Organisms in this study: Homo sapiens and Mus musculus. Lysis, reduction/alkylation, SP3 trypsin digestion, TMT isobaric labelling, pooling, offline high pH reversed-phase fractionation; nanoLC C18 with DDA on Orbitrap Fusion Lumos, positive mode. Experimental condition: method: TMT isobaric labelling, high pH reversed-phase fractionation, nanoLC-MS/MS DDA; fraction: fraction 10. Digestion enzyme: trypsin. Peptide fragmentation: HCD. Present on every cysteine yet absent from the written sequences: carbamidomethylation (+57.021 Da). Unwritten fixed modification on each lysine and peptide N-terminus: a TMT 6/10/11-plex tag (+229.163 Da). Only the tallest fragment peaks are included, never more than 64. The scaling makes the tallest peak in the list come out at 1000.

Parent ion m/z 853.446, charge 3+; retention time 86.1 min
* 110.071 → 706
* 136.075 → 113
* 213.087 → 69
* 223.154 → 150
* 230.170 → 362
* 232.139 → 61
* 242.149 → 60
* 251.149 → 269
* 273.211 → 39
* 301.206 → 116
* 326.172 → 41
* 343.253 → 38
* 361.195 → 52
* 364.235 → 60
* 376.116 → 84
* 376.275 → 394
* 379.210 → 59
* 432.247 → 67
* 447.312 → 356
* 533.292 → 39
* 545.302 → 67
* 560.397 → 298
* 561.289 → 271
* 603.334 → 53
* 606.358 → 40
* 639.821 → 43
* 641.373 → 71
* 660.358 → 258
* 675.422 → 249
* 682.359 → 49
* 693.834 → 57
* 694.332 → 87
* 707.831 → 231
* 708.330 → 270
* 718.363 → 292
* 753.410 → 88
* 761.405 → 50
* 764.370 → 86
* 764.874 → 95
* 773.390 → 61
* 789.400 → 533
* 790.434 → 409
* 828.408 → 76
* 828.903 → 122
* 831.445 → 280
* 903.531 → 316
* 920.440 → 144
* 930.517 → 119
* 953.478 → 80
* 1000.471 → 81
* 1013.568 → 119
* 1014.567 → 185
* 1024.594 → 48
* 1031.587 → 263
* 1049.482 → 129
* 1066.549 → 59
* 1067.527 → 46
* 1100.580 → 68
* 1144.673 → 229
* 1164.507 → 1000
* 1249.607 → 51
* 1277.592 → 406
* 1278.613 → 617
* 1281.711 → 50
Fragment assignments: 110.071 (imm. H), 223.154 (internal-LH-CO), 230.170 (cleaved tag), 242.149 (internal-LQ), 251.149 (internal-LH), 273.211 (a1), 301.206 (b1), 364.235 (internal-LHL), 376.116 (internal-MED), 376.275 (y1), 379.210 (internal-HLQ), 432.247 (b2), 447.312 (y2), 533.292 (a3), 560.397 (y3), 561.289 (b3), 641.373 (y9++), 660.358 (b4), 675.422 (y4), 707.831 (b10++), 708.330 (b10++ M+1), 761.405 (a5), 764.370 (b11++), 764.874 (b11++ M+1), 789.400 (b5), 828.408 (b12++), 828.903 (b12++ M+1), 903.531 (y6), 920.440 (b6), 1014.567 (y7-NH3), 1031.587 (y7), 1049.482 (b7), 1144.673 (y8), 1164.507 (b8), 1277.592 (b9)
Interpretation: AMEVEMEDLHLQIDDIAK, probability 99%
Mods: only the fixed ones
Chemical formula: C105[13C]8H186N24[15N]2O36S2
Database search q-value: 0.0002
Protein match: Unconventional myosin-XVIIIa (Myo18a, Q9JMH9)
Residues: 1704-1721
Species: Mus musculus
Precursor neutral mass: 2557.316 Da